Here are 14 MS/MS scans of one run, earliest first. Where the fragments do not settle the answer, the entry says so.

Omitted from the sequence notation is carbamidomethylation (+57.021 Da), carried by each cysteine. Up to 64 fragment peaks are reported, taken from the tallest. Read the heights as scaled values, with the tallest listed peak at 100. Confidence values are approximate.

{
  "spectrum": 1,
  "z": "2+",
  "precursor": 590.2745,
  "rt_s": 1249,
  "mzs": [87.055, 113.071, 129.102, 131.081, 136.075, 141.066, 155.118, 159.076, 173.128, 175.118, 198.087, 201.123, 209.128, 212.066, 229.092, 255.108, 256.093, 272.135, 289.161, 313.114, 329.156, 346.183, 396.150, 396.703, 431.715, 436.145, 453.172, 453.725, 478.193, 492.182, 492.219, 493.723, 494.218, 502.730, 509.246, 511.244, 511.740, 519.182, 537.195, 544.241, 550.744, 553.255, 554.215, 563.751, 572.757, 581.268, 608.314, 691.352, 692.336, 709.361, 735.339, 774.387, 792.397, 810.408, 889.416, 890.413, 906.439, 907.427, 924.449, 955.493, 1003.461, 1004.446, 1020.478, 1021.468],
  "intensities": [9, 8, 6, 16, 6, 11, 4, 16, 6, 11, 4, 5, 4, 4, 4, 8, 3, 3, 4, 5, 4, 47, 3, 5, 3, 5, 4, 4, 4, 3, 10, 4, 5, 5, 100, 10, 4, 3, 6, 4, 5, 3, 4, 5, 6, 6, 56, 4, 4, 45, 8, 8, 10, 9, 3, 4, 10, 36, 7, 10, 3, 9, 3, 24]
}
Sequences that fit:
- GTNN[-17.0265]TTVYGNR [fair]
Labelled peaks:
87.06 N immonium
131.08 a2
136.08 Y immonium
141.07 b2-H2O
159.08 b2
173.13 int TV-CO
175.12 y1
201.12 int TV
212.07 int NN[-17.0265]
255.11 b3-H2O
256.09 b3-NH3
272.14 y2-NH3
289.16 y2
313.11 int TNN[-17.0265]
329.16 y3-NH3
346.18 y3
396.70 y7-H2O^2
453.17 b5-H2O
492.22 y4-NH3
502.73 y9-NH3^2
509.25 y4
554.22 b6-H2O
581.27 parent-H2O^2
608.31 y5
691.35 y6-H2O
692.34 y6-NH3
709.36 y6
792.40 y7-H2O
810.41 y7
889.42 y8-H2O
907.43 y8
1003.46 y9-H2O
1004.45 y9-NH3
1021.47 y9

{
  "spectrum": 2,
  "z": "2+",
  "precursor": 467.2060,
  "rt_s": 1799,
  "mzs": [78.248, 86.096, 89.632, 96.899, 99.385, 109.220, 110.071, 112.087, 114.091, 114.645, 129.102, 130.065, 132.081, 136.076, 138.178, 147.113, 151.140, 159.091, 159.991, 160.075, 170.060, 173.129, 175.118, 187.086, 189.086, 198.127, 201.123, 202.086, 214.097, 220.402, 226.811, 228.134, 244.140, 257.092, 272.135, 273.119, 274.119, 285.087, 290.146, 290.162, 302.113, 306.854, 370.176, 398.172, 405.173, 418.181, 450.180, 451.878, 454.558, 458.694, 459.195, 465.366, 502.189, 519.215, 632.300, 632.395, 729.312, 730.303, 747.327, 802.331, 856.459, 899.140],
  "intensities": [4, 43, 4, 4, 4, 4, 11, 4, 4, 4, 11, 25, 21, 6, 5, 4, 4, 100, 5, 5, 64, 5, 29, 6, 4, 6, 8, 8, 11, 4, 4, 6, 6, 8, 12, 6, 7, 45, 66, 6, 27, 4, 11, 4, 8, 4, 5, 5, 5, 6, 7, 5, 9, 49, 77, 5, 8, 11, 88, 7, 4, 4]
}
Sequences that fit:
- WDINN[+0.9840]DR [firm]
Backbone bonds with an ion: 6 of 6
Labelled peaks:
86.10 L/I immonium
112.09 R-NH3 immonium
159.09 W immonium
175.12 y1
228.13 int IN
272.14 y2-H2O
273.12 y2-NH3
274.12 a2
290.15 y2
302.11 b2
405.17 y3
458.69 parent-NH3^2
502.19 y4-NH3
519.22 y4
632.30 y5
729.31 y6-H2O
730.30 y6-NH3
747.33 y6

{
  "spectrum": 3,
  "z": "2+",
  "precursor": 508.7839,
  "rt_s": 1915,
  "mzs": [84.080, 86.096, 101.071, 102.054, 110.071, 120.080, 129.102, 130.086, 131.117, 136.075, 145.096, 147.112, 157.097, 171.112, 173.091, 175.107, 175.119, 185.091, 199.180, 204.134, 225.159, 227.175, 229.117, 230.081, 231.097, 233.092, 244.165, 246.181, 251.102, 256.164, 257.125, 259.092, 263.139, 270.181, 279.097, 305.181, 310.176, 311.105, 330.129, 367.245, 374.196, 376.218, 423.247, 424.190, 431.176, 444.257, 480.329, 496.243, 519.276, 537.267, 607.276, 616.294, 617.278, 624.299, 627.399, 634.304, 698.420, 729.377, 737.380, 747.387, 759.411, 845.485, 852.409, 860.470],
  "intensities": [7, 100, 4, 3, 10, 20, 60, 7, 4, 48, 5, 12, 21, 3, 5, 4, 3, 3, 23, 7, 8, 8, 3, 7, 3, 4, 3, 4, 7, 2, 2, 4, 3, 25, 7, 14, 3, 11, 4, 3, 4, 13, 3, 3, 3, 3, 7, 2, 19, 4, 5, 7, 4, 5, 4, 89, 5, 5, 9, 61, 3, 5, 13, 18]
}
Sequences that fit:
- GVIIDE[+14.0157]ATGK [good]
Backbone bonds with an ion: 8 of 9
Labelled peaks:
84.08 K-NH3 immonium
86.10 L/I immonium
129.10 a2
130.09 y1-NH3
145.10 int AT-CO
147.11 y1
157.10 b2
173.09 int AT
199.18 int II-CO
204.13 y2
227.18 int II
229.12 int ID
231.10 int DE[+14.0157]-CO
259.09 int DE[+14.0157]
270.18 b3
305.18 y3
330.13 int DE[+14.0157]A
374.20 y7^2
376.22 y4
431.18 int DE[+14.0157]AT
519.28 y5
616.29 y6-H2O
617.28 y6-NH3
634.30 y6
729.38 y7-H2O
747.39 y7
860.47 y8

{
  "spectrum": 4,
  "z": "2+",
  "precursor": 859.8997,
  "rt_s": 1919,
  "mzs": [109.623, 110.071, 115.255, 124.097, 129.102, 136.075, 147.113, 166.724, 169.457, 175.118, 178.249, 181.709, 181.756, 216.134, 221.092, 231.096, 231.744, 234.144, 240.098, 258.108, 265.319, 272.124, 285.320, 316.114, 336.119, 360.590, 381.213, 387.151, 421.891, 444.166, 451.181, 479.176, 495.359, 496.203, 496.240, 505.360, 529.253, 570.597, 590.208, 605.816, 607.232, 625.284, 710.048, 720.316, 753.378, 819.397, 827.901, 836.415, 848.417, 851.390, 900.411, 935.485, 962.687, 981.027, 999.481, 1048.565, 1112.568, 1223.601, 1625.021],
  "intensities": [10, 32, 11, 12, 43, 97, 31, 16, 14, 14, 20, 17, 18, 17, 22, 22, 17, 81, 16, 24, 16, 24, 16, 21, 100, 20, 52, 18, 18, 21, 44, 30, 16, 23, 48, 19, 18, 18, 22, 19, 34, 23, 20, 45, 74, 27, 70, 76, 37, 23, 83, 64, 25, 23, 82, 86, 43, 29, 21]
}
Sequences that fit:
- YGDE[+14.0157]QLVM[+15.9949]KEDFSK [good]
Backbone bonds with an ion: 12 of 13
Labelled peaks:
129.10 y1-H2O
136.08 Y immonium
147.11 y1
216.13 y2-H2O
221.09 b2
234.14 y2
272.12 int E[+14.0157]Q
316.11 int GDE[+14.0157]
336.12 b3
381.21 y3
387.15 int DE[+14.0157]Q
451.18 a4
479.18 b4
496.24 y4
590.21 b5-NH3
607.23 b5
625.28 y5
720.32 b6
753.38 y6
827.90 parent-CH4SO^2
836.42 y7-CH4SO
851.39 parent-NH3^2
900.41 y7
935.49 y8-CH4SO
999.48 y8
1048.57 y9-CH4SO
1112.57 y9
1223.60 y10-NH3

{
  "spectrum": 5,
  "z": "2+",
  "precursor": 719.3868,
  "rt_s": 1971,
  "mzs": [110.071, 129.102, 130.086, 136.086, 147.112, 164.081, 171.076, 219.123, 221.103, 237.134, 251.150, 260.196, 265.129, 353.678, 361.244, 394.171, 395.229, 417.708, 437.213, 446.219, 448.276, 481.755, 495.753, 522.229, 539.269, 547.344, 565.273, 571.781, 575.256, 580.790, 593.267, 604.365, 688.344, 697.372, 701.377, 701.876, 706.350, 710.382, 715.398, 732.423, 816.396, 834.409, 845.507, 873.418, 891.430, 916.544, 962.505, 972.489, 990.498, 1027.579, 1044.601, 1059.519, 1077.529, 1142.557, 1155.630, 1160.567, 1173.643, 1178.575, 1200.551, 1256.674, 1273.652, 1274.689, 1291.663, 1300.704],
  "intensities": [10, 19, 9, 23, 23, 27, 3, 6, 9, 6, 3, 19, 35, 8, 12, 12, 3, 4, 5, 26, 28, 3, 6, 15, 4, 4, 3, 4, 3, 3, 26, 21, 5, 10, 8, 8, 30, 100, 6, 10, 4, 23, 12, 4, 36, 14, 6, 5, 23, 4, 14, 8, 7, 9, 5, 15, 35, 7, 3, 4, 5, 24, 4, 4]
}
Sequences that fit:
- [+26.0157]-HTEQALQGVSTLK [speculative]
Labelled peaks:
110.07 H immonium
129.10 y1-H2O
130.09 y1-NH3
136.09 a1
147.11 y1
164.08 b1
237.13 a2
260.20 y2
265.13 b2
353.68 b6^2
361.24 y3
394.17 b3
417.71 b7^2
437.21 b8-H2O^2
446.22 b8^2
448.28 y4
495.75 b9^2
522.23 b4
539.27 b10^2
547.34 y5
565.27 a5
575.26 b5-H2O
580.79 b11-H2O^2
593.27 b5
604.37 y6
688.34 b6-H2O
706.35 b6
710.38 parent-H2O^2
715.40 y7-NH3
732.42 y7
816.40 b7-H2O
834.41 b7
845.51 y8
873.42 b8-H2O
891.43 b8
916.54 y9
962.51 a9
972.49 b9-H2O
990.50 b9
1027.58 y10-NH3
1044.60 y10
1059.52 b10-H2O
1077.53 b10
1155.63 y11-H2O
1160.57 b11-H2O
1173.64 y11
1178.58 b11
1256.67 y12-H2O
1273.65 b12-H2O
1274.69 y12
1291.66 b12

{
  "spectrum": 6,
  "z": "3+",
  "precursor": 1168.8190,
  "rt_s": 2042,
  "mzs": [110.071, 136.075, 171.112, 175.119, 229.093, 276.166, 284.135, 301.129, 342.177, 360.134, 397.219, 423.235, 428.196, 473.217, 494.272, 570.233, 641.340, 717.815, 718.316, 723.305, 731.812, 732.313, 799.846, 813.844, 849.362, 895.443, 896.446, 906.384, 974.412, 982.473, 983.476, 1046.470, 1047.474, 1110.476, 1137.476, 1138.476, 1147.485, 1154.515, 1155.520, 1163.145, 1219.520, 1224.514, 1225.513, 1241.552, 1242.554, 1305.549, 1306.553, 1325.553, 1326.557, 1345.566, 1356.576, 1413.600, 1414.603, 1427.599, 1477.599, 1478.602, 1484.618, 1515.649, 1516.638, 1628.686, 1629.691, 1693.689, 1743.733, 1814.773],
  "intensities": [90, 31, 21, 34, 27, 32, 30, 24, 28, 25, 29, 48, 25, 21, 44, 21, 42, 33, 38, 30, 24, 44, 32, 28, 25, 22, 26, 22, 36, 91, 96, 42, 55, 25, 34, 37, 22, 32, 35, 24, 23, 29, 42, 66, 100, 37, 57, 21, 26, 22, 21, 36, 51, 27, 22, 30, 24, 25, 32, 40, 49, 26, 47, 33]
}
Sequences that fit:
- IGGNMNYSHYSTHAANGGNGKSSDSGNM[+15.9949]FAFTR plus a potassium ion in place of a proton (+37.956 Da), site not determined [tentative]
Labelled peaks:
110.07 H immonium
136.08 Y immonium
171.11 b2
175.12 y1
229.09 int GGN
276.17 y2
342.18 b4
360.13 int NMN
423.24 y3
473.22 b5
494.27 y4
570.23 b6-NH3
641.34 y5
723.31 b13-NH3^2
731.81 b13^2
732.31 b7-H2O
895.44 y8-CH4SO
974.41 b9
982.47 y9-CH4SO
983.48 y9-CH4SO isotope
1046.47 y9
1047.47 y9 isotope
1137.48 b10
1138.48 b10 isotope
1147.49 parent-CH4SO^3
1163.15 parent-NH3^3
1224.51 b11
1225.51 b11 isotope
1325.55 b12
1326.56 b12 isotope
1515.65 b14-H2O
1814.77 b18-H2O

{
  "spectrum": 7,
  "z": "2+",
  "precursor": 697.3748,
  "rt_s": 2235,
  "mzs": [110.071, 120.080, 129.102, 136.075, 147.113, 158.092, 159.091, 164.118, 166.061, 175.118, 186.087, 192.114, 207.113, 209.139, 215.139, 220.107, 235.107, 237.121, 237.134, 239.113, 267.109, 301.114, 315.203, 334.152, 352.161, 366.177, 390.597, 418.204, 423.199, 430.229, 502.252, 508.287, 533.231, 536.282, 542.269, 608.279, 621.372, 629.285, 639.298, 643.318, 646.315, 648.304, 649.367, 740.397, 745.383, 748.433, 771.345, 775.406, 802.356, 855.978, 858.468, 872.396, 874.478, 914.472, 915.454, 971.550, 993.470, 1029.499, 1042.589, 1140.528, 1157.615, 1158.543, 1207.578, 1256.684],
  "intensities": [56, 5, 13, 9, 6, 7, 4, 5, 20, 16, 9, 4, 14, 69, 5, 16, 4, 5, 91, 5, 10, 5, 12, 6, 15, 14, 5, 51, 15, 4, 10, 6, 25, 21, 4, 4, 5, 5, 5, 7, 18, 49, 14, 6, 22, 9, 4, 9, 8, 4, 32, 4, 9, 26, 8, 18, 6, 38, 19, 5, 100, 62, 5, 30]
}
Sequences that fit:
- HVDALLVIN[+0.9840]NER [firm]
Backbone bonds with an ion: 10 of 11 | Protein's organism: Prevotella intermedia
Labelled peaks:
110.07 H immonium
158.09 y1-NH3
175.12 y1
209.14 a2
237.13 b2
334.15 b3-H2O
352.16 b3
418.20 y3
423.20 b4
508.29 a5
533.23 y4
536.28 b5
621.37 a6
629.29 y5-NH3
646.32 y5
649.37 b6
745.38 y6
748.43 b7
858.47 y7
971.55 y8
1042.59 y9
1157.62 y10
1256.68 y11

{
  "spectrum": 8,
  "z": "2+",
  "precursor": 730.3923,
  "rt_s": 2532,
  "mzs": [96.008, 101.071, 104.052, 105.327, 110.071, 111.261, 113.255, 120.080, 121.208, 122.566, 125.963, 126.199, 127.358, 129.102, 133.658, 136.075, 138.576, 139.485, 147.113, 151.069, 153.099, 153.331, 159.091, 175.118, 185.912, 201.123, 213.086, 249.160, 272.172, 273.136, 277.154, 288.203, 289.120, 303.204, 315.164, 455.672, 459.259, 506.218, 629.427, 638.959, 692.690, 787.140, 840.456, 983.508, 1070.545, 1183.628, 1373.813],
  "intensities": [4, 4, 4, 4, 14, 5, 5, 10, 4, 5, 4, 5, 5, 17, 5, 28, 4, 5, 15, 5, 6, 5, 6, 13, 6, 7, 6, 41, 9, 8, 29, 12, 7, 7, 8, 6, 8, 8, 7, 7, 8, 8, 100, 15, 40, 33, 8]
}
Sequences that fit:
- YLLSE[+14.0157]PAEVATPR [good]
Backbone bonds with an ion: 6 of 12
Labelled peaks:
136.08 Y immonium
175.12 y1
201.12 int LS
249.16 a2
272.17 y2
277.15 b2
459.26 b4-H2O
840.46 y8
983.51 y9
1070.55 y10
1183.63 y11

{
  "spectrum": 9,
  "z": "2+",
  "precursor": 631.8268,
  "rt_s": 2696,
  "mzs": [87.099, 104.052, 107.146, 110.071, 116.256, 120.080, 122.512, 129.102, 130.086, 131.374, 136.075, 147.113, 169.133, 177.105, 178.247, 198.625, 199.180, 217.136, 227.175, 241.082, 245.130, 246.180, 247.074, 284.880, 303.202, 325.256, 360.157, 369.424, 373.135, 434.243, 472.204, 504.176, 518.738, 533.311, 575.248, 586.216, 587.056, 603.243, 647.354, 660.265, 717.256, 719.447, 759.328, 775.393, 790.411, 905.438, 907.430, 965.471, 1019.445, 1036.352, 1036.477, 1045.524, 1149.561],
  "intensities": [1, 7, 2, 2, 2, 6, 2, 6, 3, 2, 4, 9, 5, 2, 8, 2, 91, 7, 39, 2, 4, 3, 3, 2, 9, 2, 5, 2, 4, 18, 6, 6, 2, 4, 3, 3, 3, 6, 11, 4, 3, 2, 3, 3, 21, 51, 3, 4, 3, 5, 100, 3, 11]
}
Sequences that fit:
- LLMDE[+14.0157]NVMGVK [good]
Backbone bonds with an ion: 10 of 10
Labelled peaks:
104.05 M immonium
129.10 y1-H2O
130.09 y1-NH3
147.11 y1
199.18 a2
217.14 int LM-CO
227.18 b2
245.13 int LM
246.18 y2
247.07 int MD
303.20 y3
360.16 int LMD
373.14 int DE[+14.0157]N
434.24 y4
472.20 int DE[+14.0157]NV
504.18 int MDE[+14.0157]N
518.74 y9^2
533.31 y5
647.35 y6
790.41 y7
905.44 y8
1019.45 y9-NH3
1036.48 y9
1149.56 y10

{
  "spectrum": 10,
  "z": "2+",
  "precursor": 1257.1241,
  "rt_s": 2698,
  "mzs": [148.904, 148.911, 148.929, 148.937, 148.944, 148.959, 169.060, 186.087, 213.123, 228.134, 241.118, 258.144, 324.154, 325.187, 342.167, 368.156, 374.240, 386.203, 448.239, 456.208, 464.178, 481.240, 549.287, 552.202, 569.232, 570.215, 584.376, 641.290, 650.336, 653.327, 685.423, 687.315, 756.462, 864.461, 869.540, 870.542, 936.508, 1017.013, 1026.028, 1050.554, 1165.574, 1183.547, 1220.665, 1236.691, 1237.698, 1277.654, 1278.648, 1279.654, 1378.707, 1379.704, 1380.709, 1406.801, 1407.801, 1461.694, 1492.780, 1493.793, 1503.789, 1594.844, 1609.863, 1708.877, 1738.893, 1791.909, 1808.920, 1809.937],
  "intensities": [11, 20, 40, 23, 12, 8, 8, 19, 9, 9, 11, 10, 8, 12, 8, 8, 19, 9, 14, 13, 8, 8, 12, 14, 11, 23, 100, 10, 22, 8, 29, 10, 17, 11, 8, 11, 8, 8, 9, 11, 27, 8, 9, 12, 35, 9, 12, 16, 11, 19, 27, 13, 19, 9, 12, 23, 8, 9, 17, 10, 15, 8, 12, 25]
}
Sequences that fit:
- AKYDPETNTLTLDN[+0.9840]ATITTTAEK at M+1 [fair]
- AKYDPETNTLTLDNATITTTAEK at M+2 [speculative]
- AKYDPETN[+0.9840]TLTLDNATITTTAEK at M+1 [speculative]
A deamidated peptide is hard to tell from a heavier isotope of the unmodified one.
Protein's organism: Prevotella intermedia
Labelled peaks (first sequence):
258.14 y2-H2O
448.24 y4
549.29 y5
650.34 y6
864.46 y8
1165.57 y11
1183.55 b22^2
1278.65 y12
1279.65 y12 isotope
1379.70 y13
1380.71 y13 isotope
1492.78 y14
1493.79 y14 isotope
1791.91 y17-NH3
1808.92 y17
1809.94 y17 isotope

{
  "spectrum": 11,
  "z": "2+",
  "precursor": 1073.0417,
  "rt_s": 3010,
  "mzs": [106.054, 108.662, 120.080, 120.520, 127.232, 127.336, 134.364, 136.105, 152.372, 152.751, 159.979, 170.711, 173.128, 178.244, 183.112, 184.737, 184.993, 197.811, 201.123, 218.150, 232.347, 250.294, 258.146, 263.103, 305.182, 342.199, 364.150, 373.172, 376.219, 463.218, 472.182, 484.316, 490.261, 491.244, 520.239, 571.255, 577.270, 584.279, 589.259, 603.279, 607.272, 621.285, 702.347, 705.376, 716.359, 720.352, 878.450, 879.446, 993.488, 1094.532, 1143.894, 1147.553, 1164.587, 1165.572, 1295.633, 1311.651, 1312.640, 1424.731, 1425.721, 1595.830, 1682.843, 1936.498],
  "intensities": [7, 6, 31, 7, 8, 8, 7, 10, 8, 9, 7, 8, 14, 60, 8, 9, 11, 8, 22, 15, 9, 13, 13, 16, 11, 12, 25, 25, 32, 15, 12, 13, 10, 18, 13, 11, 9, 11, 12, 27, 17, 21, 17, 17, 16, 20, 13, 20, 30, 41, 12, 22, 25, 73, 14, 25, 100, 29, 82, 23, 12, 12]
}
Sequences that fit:
- VTFDSGILFATNSSTLN[+0.9840]ASAK [good]
Backbone bonds with an ion: 15 of 20
Labelled peaks:
120.08 F immonium
173.13 a2
183.11 b2-H2O
201.12 b2
218.15 y2
258.15 int SGI
263.10 int FD
305.18 y3
364.15 int TFD
373.17 int DSGI
376.22 y4
463.22 b4
491.24 y5
589.26 b6-H2O
607.27 b6
702.35 b7-H2O
705.38 y7
720.35 b7
879.45 y9
993.49 y10
1094.53 y11
1147.55 y12-H2O
1165.57 y12
1312.64 y13
1425.72 y14
1595.83 y16
1682.84 y17

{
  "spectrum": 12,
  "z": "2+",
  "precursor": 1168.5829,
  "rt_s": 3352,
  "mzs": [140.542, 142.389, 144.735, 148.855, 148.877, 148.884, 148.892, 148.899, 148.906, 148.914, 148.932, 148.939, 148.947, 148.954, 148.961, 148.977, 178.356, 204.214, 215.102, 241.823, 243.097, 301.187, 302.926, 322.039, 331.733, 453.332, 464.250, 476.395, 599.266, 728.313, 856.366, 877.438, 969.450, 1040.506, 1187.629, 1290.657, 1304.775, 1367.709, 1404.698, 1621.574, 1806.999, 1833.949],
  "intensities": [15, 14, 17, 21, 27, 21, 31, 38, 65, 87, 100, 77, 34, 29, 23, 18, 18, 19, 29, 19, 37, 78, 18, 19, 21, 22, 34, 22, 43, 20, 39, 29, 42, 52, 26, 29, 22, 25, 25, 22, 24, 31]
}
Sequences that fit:
- [+26.0157]-TDVQEEQILTIYGEVQYPGK [tentative]
Labelled peaks:
215.10 a2
243.10 b2
301.19 y3
464.25 y4
599.27 b5
728.31 b6
856.37 b7
877.44 y8
969.45 b8
1040.51 y9
1367.71 y12

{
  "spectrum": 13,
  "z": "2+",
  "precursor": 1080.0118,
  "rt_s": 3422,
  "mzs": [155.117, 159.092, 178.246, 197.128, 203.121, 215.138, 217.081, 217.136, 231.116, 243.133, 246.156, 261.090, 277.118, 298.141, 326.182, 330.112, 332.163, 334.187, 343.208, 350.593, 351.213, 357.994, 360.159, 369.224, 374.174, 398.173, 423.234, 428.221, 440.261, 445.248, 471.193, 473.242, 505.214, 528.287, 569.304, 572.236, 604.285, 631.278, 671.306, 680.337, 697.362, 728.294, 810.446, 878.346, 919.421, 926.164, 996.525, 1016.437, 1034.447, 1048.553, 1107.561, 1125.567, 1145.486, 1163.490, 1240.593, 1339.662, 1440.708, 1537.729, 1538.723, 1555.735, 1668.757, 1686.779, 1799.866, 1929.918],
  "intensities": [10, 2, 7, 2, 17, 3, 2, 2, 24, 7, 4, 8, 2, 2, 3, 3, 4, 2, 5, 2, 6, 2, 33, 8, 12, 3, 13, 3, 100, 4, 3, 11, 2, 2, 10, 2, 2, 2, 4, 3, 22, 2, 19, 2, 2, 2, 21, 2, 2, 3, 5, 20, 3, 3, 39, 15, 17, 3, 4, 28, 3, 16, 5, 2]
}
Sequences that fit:
- VMELMDTVDEWIQEPPRA [firm]
Backbone bonds with an ion: 15 of 17 | Protein's organism: Prevotella intermedia
Labelled peaks:
159.09 W immonium
203.12 a2
215.14 int EL-CO
217.08 int DT
231.12 b2
243.13 int EL
246.16 y2
261.09 int ME
326.18 y3-NH3
332.16 a3
343.21 y3
351.21 int PPR
360.16 b3
374.17 int MEL
423.23 y4-NH3
440.26 y4
445.25 a4
473.24 b4
505.21 int MELM
569.30 y5
604.29 b5
680.34 y6-NH3
697.36 y6
810.45 y7
919.42 b8
996.53 y8
1016.44 b9-H2O
1034.45 b9
1107.56 y9-H2O
1125.57 y9
1145.49 b10-H2O
1163.49 b10
1240.59 y10
1339.66 y11
1440.71 y12
1537.73 y13-H2O
1538.72 y13-NH3
1555.74 y13
1668.76 y14-H2O
1686.78 y14
1799.87 y15

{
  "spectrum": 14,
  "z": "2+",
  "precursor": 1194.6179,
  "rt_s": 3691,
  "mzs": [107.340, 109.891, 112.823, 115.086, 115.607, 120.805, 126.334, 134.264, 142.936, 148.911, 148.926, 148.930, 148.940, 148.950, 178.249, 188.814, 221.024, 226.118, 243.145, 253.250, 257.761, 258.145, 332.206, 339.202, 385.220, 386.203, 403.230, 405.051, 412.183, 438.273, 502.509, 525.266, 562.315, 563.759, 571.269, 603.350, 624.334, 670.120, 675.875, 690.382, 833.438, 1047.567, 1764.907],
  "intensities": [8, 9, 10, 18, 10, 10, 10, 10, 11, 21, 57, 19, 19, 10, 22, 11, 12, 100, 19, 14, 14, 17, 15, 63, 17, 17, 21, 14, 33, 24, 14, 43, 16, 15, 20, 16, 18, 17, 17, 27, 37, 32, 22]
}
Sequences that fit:
- ADPQLVEDNLVFTLE[+14.0157]STVQQK [tentative]
Labelled peaks:
258.15 y2-NH3
339.20 int PQL
385.22 y3-H2O
386.20 y3-NH3
403.23 y3
412.18 b4
438.27 int PQLV
525.27 b5
603.35 y5
624.33 b6
690.38 y6
833.44 y7
1047.57 y9
1764.91 y15

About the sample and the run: Source species: Prevotella intermedia ATCC 25611 = DSM 20706. The sample: strain: ATCC 25611. Proteins were proteolysed with trypsin. Measured on Orbitrap Fusion Lumos.